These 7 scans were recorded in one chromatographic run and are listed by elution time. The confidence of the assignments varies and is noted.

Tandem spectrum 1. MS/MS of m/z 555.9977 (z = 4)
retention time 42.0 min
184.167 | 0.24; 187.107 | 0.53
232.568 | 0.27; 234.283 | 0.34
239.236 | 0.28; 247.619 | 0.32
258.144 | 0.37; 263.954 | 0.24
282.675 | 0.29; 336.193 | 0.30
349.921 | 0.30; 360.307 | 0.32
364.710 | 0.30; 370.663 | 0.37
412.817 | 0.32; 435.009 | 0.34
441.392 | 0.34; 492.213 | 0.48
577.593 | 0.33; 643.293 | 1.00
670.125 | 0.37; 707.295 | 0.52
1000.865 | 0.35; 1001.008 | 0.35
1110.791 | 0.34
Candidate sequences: unassigned
Observed mass: 2219.962 Da

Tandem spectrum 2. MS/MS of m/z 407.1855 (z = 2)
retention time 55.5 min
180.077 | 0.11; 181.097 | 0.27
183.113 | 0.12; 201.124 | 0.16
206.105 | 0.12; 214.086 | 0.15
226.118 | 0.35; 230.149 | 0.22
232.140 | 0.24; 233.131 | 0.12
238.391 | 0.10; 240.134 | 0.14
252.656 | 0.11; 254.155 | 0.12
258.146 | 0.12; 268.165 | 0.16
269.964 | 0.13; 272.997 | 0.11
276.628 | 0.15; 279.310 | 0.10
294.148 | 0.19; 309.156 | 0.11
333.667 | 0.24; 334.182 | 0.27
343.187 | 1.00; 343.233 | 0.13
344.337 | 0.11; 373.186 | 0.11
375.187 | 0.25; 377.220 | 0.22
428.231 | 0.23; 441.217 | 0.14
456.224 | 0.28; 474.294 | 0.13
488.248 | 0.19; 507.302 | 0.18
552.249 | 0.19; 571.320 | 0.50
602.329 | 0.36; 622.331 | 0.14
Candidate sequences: none found
Observed mass: 812.356 Da

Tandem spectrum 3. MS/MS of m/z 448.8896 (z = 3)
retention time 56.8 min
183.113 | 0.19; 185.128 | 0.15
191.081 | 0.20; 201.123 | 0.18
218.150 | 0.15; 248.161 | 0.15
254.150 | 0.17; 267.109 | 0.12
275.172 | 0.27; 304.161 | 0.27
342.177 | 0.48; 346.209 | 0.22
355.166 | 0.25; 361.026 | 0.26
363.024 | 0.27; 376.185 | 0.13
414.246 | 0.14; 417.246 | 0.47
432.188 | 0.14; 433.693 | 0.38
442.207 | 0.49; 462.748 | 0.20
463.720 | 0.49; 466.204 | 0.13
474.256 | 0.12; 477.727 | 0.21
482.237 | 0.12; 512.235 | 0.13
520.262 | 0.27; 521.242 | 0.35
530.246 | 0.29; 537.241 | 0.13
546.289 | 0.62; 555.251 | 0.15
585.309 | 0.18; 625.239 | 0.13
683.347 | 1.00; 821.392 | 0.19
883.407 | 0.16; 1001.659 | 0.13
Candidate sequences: not identified
Observed mass: 1343.647 Da

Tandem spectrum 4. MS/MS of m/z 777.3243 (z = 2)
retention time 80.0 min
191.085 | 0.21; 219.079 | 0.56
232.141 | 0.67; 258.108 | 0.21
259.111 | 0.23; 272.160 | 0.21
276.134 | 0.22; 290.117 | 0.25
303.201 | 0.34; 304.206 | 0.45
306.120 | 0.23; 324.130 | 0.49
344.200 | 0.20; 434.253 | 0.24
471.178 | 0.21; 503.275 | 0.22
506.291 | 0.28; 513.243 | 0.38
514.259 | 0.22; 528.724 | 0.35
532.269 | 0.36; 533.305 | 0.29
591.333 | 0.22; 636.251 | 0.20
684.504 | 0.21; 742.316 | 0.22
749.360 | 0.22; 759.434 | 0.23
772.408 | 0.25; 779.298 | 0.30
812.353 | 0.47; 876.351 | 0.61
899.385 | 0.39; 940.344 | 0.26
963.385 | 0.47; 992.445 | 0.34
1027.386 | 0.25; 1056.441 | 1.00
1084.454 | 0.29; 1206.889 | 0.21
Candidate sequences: unknown
Observed mass: 1552.634 Da

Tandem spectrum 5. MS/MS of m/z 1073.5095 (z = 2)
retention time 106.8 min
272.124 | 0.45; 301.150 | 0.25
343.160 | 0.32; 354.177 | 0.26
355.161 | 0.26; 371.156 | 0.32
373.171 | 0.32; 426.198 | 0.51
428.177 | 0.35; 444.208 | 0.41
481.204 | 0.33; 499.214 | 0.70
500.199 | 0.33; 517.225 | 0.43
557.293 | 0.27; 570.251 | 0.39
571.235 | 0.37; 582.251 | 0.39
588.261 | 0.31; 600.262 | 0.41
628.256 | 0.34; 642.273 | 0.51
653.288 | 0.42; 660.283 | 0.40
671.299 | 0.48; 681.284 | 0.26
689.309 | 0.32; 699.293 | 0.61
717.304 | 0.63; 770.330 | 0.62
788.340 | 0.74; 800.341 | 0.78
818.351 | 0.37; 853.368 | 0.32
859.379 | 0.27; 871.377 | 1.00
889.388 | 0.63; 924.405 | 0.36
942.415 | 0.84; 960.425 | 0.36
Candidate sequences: no reliable match
Observed mass: 2145.004 Da

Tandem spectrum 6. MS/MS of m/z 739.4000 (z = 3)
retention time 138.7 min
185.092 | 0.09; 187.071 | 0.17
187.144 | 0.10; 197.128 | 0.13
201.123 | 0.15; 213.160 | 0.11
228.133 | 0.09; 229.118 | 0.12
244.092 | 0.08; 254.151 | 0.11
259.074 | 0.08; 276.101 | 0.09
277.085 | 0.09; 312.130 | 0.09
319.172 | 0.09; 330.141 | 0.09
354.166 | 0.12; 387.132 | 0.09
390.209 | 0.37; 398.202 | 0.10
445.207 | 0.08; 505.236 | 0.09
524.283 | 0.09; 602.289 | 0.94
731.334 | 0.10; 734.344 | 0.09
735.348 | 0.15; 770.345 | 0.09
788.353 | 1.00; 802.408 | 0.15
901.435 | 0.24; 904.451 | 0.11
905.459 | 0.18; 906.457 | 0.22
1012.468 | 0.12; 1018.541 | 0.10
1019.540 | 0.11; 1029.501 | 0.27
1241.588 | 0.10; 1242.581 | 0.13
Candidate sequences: not identified
Observed mass: 2215.178 Da
Several fragments fit a peptide of similar m/z: GANSLVVTAVEM[Oxidation]QLGEPDASGR/3 at m/z 739.70, with y3 319.17, b4 330.14, y4 390.21, y5 505.24, y6 602.29, y7 731.33, y8 788.35, y9 901.44, y10 1029.50

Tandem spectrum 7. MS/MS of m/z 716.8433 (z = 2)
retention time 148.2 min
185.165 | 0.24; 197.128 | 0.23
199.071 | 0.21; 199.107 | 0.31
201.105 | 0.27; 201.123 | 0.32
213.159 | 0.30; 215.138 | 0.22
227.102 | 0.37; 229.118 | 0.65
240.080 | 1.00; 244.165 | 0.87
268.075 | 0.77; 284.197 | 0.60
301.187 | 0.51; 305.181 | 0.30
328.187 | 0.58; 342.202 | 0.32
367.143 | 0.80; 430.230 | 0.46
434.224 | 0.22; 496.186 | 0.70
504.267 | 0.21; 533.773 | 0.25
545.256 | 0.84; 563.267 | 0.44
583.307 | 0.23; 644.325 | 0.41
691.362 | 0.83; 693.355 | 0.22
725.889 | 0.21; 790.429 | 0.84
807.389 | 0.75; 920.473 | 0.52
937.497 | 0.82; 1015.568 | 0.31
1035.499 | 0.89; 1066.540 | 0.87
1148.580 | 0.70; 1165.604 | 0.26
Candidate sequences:
* [Gln->pyro-Glu]-QTLPEM[Oxidation]IDSMIR	0.25
* [Gln->pyro-Glu]-QTLPEMIDSM[Oxidation]IR	0.10
The site of the modification is ambiguous.
Observed mass: 1431.672 Da
Peak labels, assuming the first:
545.26: y9-H2O++
Looks chimeric with: GLILDIYVDEGPK/2 at m/z 716.39, with y2 244.17, b3 284.20, y3 301.19, y4 430.23, y6 644.33, y7 807.39, y8 920.47, y9 1035.50, y10 1148.58

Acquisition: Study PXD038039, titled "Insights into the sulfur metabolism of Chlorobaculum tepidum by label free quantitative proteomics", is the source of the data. Taxon: Chlorobaculum tepidum TLS. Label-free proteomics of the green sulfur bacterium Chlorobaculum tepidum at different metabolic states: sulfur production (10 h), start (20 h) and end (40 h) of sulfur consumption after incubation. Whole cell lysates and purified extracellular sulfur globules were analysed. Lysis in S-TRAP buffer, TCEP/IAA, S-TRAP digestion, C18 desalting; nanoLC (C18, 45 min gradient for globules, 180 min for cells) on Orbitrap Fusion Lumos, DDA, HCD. Sample conditions: material: whole cell lysate; time: 20 hours post incubation. Proteolysis: trypsin. Precursors were fragmented using HCD.